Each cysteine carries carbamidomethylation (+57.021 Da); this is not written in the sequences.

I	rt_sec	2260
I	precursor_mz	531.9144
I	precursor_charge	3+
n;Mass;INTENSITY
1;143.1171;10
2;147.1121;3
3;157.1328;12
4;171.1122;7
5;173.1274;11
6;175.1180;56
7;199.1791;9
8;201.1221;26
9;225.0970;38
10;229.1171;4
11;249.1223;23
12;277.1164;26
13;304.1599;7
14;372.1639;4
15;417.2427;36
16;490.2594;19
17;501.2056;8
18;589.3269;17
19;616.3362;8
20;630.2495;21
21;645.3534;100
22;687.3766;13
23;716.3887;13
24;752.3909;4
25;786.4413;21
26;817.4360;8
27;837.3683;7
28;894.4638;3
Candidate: SHFEEM(ox)TADLLER
Confidence: 0.99
Modified residues: oxidation on M6 | Monoisotopic mass: 1592.7141 Da | Bonds covered: 10 of 12 | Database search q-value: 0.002
Ion assignments: {"y1": 175.1180, "y2": 304.1599, "y3": 417.2427, "y5": 645.3534, "y6": 716.3887, "y7": 817.4360, "b2": 225.0970, "b3": 372.1639, "b4": 501.2056, "b5": 630.2495, "int. DL-CO": 201.1221, "int. DL": 229.1171, "int. FE-CO": 249.1223, "int. FE": 277.1164}

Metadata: The protease used was trypsin. Instrument of acquisition: Q Exactive.